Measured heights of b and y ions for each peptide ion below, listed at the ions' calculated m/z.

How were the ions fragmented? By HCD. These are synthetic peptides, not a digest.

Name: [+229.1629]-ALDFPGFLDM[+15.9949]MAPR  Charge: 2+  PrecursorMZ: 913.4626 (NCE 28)
175.119[0.02] = y1+, 272.172[0.06] = y2+, 301.207[0.19] = b1+, 414.291[0.16] = b2+, 474.249[0.03] = y4+
529.318[1.00] = b3+, 621.285[0.30] = y5+, 676.387[0.34] = b4+, 773.440[0.03] = b5+, 977.529[0.05] = b7+
1053.486[0.03] = y9+, 1150.538[0.20] = y10+, 1205.640[0.31] = b9+, 1297.607[0.39] = y11+, 1412.634[0.05] = y12+
1525.718[0.06] = y13+, 1554.753[0.04] = b12+

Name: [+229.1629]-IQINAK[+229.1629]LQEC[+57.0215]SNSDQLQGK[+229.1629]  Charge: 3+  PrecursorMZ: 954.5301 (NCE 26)
343.254[0.34] = b1+, 376.276[0.14] = y1+, 433.297[0.33] = y2+, 471.313[0.13] = b2+, 561.356[0.35] = y3+
563.871[0.10] = b6++, 584.397[0.10] = b3+, 620.413[0.19] = b7++, 674.440[0.18] = y4+, 684.442[0.42] = b8++
748.964[0.37] = b9++, 802.498[0.55] = y5+, 828.979[0.20] = b10++, 929.516[0.19] = b12++, 973.032[0.15] = b13++
1004.557[0.09] = y7+, 1030.546[1.00] = b14++, 1047.057[0.14] = y14++, 1094.575[0.22] = b15++, 1139.597[0.14] = y16++
1151.117[0.13] = b16++, 1196.139[0.10] = y17++, 1215.147[0.13] = b17++, 1260.168[0.31] = y18++

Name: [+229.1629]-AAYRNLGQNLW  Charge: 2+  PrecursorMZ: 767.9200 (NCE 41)
205.097[0.45] = y1+, 301.207[0.63] = b1+, 318.181[0.12] = y2+, 372.244[0.82] = b2+, 403.230[0.24] = b5++
459.772[0.06] = b6++, 535.308[0.84] = b3+, 552.312[0.82] = b8++, 609.333[1.00] = b9++, 665.875[0.08] = b10++
691.409[0.18] = b4+, 805.452[0.12] = b5+, 975.557[0.31] = b7+, 1000.532[0.04] = y8+, 1103.616[0.20] = b8+
1163.596[0.08] = y9+, 1217.659[0.37] = b9+, 1234.633[0.12] = y10+

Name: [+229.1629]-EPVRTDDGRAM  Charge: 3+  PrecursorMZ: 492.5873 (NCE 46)
150.058[0.26] = y1+, 221.095[0.10] = y2+, 356.221[0.06] = b4++, 359.213[1.00] = b1+, 383.163[0.03] = y7++
406.745[0.02] = b5++, 434.218[0.63] = y4+, 456.266[0.41] = b2+, 464.258[0.19] = b6++, 521.772[0.38] = b7++
549.245[0.27] = y5+, 550.283[0.14] = b8++, 555.334[0.17] = b3+, 559.275[0.23] = y10++, 765.320[0.12] = y7+

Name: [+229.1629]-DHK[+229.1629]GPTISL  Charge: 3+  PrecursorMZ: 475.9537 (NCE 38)
110.071[0.09] = immonium H, 132.102[0.25] = y1+, 219.134[0.32] = y2+, 241.632[0.16] = b2++, 345.197[0.18] = b1+
420.261[0.53] = b3++, 433.266[0.01] = y4+, 448.771[1.00] = b4++, 482.256[0.08] = b2+, 497.298[0.08] = b5++
530.318[0.01] = y5+, 547.822[0.58] = b6++, 604.364[0.08] = b7++, 647.880[0.03] = b8++

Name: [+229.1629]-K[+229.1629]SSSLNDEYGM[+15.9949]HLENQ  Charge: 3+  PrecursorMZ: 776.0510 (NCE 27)
147.076[1.00] = y1+, 261.119[0.29] = y2+, 294.218[0.04] = b1++, 381.250[0.07] = b3++, 390.162[0.12] = y3+
424.766[0.09] = b4++, 481.308[0.12] = b5++, 503.246[0.13] = y4+, 538.329[0.12] = b6++, 587.428[0.05] = b1+
595.843[0.66] = b7++, 640.305[0.18] = y5+, 660.364[0.44] = b8++, 741.896[0.22] = b9++, 843.924[0.42] = b11++
912.454[0.13] = b12++, 968.996[0.09] = b13++, 1007.425[0.04] = y8+, 1033.517[0.05] = b14++, 1136.468[0.04] = y9+

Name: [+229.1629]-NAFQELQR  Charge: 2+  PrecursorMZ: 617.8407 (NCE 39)
175.119[1.00] = y1+, 303.178[0.12] = y2+, 344.213[0.51] = b1+, 410.719[0.04] = y6++, 415.250[0.59] = b2+
416.262[0.53] = y3+, 545.304[0.09] = y4+, 562.319[0.57] = b3+, 673.363[0.10] = y5+, 690.377[0.39] = b4+
819.420[0.66] = b5+, 820.431[0.47] = y6+, 891.468[0.15] = y7+, 932.504[0.15] = b6+

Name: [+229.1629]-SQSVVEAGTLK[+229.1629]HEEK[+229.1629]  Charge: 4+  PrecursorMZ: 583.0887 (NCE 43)
317.202[0.13] = b1+, 376.276[0.53] = y1+, 386.214[0.07] = y4++, 445.261[0.39] = b2+, 448.275[0.02] = y7+++
505.318[0.30] = y2+, 532.293[1.00] = b3+, 564.843[0.15] = y5++, 621.385[0.09] = y6++, 631.361[0.64] = b4+
634.361[0.26] = y3+, 671.908[0.05] = y7++, 700.419[0.17] = y8++, 730.430[0.21] = b5+, 735.938[0.14] = y9++
771.420[0.20] = y4+, 800.459[0.17] = y10++, 859.472[0.08] = b6+

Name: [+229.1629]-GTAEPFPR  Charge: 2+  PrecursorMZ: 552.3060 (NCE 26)
175.119[0.06] = y1+, 272.172[0.05] = y2+, 287.192[0.02] = b1+, 388.239[0.03] = b2+, 459.276[0.03] = b3+
516.293[0.96] = y4+, 588.319[1.00] = b4+, 685.372[0.03] = b5+, 716.373[0.03] = y6+, 817.420[0.02] = y7+
832.440[0.26] = b6+, 929.493[0.02] = b7+

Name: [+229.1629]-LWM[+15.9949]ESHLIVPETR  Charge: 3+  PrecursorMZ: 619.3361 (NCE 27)
175.119[0.10] = y1+, 276.167[0.72] = y2+, 343.254[0.03] = b1+, 482.782[0.17] = y8++, 502.262[0.59] = y4+
515.255[1.00] = b6++, 526.298[0.24] = y9++, 571.797[0.90] = b7++, 601.330[0.52] = y5+, 628.339[0.55] = b8++
677.873[0.38] = b9++, 714.414[0.83] = y6+, 790.921[0.17] = b11++, 805.412[0.17] = b4+, 827.499[0.41] = y7+
892.444[0.14] = b5+, 964.557[0.03] = y8+